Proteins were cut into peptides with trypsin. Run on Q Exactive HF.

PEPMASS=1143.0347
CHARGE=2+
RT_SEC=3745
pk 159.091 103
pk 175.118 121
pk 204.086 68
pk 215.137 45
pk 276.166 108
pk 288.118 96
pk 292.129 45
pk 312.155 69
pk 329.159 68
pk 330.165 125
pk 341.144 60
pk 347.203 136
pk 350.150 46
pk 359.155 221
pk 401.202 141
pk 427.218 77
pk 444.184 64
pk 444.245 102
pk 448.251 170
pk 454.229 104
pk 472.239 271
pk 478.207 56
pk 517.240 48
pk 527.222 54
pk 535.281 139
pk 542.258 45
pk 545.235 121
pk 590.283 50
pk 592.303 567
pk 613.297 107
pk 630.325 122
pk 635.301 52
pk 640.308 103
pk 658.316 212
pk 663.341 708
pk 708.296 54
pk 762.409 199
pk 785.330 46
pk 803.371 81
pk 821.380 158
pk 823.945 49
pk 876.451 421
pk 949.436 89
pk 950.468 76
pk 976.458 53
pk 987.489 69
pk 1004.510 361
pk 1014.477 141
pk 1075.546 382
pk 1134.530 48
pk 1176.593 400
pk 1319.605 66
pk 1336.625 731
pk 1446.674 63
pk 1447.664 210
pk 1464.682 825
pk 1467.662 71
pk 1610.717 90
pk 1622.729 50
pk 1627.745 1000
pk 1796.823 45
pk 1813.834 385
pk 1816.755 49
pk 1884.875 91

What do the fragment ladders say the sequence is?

Precursor m/z 1143.0347 at 2+ works out to 2284.055 Da neutral mass.

We read the y series from the C-terminus, starting from water plus a proton (19.018):
y1 175.118: +156.100 = R
y2 276.166: +101.048 = T
y3 347.203: +71.037 = A
y4 448.251: +101.048 = T
y5 535.281: +87.030 = S
y6 592.303: +57.022 = G
y7 663.341: +71.038 = A
y8 762.409: +99.068 = V
y9 876.451: +114.042 = N
y10 1004.510: +128.059 = Q
y11 1075.546: +71.036 = A
y12 1176.593: +101.047 = T
y13 1336.625: +160.032 = C(+57.02)
y14 1464.682: +128.057 = Q
y15 1627.745: +163.063 = Y
y16 1813.834: +186.089 = W
y17 1884.875: +71.041 = A
Subtract the last y ion from the whole peptide (MH+): 400.19 = a stretch that the mass alone does not identify

b series, read from the N-terminus, starting from a proton (1.007):
b2 215.137: +214.130 = possibly L/I + T
b3 330.165: +115.028 = D
b4 401.202: +71.037 = A
b5 472.239: +71.037 = A
b6 658.316: +186.077 = W
b7 821.380: +163.064 = Y
b8 949.436: +128.056 = Q
b ion 1622.729: +673.293 = a stretch that the mass alone does not identify

Combined: [214.130 Da]DAAWYQC[Carbamidomethyl]TAQNVAGSTATR. These steps give only the mass of each gap.

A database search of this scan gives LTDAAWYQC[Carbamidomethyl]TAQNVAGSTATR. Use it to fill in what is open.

214.130 = LT (calculated 214.132)
Its calculated mass is 2284.054 Da, and the precursor gives 2284.055.

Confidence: 99%
Peak identities:
* 1627.745 = y15
* 1464.682 = y14
* 1336.625 = y13
* 663.341 = y7
* 592.303 = y6
* 876.451 = y9
* 1176.593 = y12
* 1813.834 = y16
* 1075.546 = y11
* 1004.510 = y10
* 472.239 = b5
* 359.155 = internal TDAA
* 658.316 = b6
* 1447.664 = y14-17
* 762.409 = y8
* 448.251 = y4
* 821.380 = b7
* 401.202 = b4
* 535.281 = y5
* 347.203 = y3
* 330.165 = b3
* 630.325 = a6
* 175.118 = y1
* 276.166 = y2
* 454.229 = b5-18
* 159.091 = imm(W)
* 640.308 = b6-18
* 444.245 = a5
* 288.118 = internal TDA
* 1884.875 = y17
* 1610.717 = y15-17
* 949.436 = b8
* 803.371 = b7-18
* 987.489 = y10-17
* 312.155 = b3-18
* 329.159 = internal AAW
* 1319.605 = y13-17
* 444.184 = internal DAAW
* 1446.674 = y14-18
* 478.207 = internal WYQ
* 1622.729 = b14
* 350.150 = internal WY
* 215.137 = b2
* 292.129 = internal YQ